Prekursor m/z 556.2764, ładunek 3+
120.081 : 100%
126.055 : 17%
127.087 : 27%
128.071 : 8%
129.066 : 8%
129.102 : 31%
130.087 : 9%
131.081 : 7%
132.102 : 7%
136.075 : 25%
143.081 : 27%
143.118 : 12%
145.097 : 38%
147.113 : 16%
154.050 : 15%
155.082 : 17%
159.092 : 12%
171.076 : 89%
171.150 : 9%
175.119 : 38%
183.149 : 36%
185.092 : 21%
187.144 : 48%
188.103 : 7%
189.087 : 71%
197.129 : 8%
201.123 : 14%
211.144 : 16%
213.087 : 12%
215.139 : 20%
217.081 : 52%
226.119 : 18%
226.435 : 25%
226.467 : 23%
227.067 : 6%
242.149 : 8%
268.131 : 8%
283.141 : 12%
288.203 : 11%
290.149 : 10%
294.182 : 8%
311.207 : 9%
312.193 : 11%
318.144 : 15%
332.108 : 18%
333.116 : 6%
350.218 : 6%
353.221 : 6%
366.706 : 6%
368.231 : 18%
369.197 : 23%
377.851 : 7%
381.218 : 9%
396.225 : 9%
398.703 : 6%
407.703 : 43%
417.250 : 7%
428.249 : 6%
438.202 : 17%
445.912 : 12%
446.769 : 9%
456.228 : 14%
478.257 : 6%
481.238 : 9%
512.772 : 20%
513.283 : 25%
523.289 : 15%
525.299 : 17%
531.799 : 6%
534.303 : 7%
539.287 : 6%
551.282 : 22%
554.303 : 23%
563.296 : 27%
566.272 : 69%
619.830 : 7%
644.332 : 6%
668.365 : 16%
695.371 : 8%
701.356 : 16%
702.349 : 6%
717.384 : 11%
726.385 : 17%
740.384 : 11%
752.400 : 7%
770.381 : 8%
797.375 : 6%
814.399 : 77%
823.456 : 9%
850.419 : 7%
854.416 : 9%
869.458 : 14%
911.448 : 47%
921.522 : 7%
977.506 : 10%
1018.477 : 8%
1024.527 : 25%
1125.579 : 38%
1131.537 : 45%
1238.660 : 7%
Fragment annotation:
175.12,y_1
288.20,y_2
417.25,y_3
554.30,y_4
740.38,y_5
854.42,y_6
911.45,y_7
456.23,y_7(2+)
1024.53,y_8
512.77,y_8(2+)
1125.58,y_9
563.30,y_9(2+)
1238.66,y_10
619.83,y_10(2+)
668.37,y_11(2+)
445.91,y_11(3+)
217.08,b_2
332.11,b_3
189.09,a_2
294.18,internal PLT-18
312.19,internal PLT
566.27,internal WHEL
159.09,imm(W)
Best candidate: SEDPLTLGNWHELR (prob. 99%)
Molecular formula: C73H111N21O24
Explained intensity: 30%
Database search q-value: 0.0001
Source protein: Pikachurin (EGFLAM, Q63HQ2)
Precursor neutral mass: 1665.807 Da

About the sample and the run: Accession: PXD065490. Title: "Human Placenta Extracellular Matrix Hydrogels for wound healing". Species sampled: Homo sapiens. The sample: material: decellularized placental extracellular matrix. Digest: trypsin. Acquired on Orbitrap Exploris 480.